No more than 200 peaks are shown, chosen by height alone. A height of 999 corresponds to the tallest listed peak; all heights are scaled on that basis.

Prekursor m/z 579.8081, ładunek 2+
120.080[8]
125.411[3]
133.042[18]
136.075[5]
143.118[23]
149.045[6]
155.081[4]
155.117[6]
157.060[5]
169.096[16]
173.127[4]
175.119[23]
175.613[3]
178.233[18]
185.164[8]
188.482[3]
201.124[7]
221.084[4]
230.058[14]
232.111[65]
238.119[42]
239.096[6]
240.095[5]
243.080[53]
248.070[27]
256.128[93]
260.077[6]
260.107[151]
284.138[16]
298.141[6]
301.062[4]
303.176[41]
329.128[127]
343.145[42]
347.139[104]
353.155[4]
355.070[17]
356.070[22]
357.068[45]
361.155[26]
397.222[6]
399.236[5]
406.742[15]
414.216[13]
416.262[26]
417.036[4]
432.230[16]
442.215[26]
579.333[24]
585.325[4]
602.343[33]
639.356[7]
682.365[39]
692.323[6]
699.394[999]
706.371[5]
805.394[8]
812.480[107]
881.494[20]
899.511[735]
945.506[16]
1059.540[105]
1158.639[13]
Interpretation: VC[+57.0215]SLPWLGAR (99%)
Modifications: carbamidomethylation on C2
Chemical formula: C52H83N15O13S
Error: +0.1 ppm
Bond coverage: 8 of 9
From protein: Gem-associated protein 5-like (LOC113507272, A0A7E5WYK4)
Neutral mass: 1157.602 Da
Order taken from the database: G8-A9
Marked peaks: 133.04 -> Imm-C(cam) | 173.13 -> SL-CO internal | 175.12 -> y1 | 201.12 -> SL internal | 230.06 -> C[+57.0215]S-H2O internal | 232.11 -> a2 | 248.07 -> C[+57.0215]S internal | 260.11 -> b2 | 284.14 -> PW internal | 303.18 -> y3 | 329.13 -> b3-H2O | 343.15 -> C[+57.0215]SL-H2O internal | 347.14 -> b3 | 361.16 -> C[+57.0215]SL internal | 397.22 -> LPW internal | 399.24 -> y4-NH3 | 406.74 -> y7++ | 416.26 -> y4 | 442.22 -> b4-H2O | 602.34 -> y5 | 682.37 -> y6-NH3 | 699.39 -> y6 | 812.48 -> y7 | 881.49 -> y8-H2O | 899.51 -> y8 | 1059.54 -> y9

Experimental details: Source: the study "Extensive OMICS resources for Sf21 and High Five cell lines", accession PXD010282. Species listed for the study: Spodoptera frugiperda and Trichoplusia ni. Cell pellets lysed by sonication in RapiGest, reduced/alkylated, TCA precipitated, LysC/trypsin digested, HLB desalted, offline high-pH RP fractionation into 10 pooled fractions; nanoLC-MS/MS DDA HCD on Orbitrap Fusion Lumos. Experimental condition: strain: High Five; material: cells; extract: tryptic peptides, high pH reversed-phase prefractionated; method: MaxQuant Andromeda peak list, HCD FTMS. Proteins were subjected to digestion with trypsin. Fragment m/z values are singly charged equivalents where a charge could be assigned, and as recorded otherwise.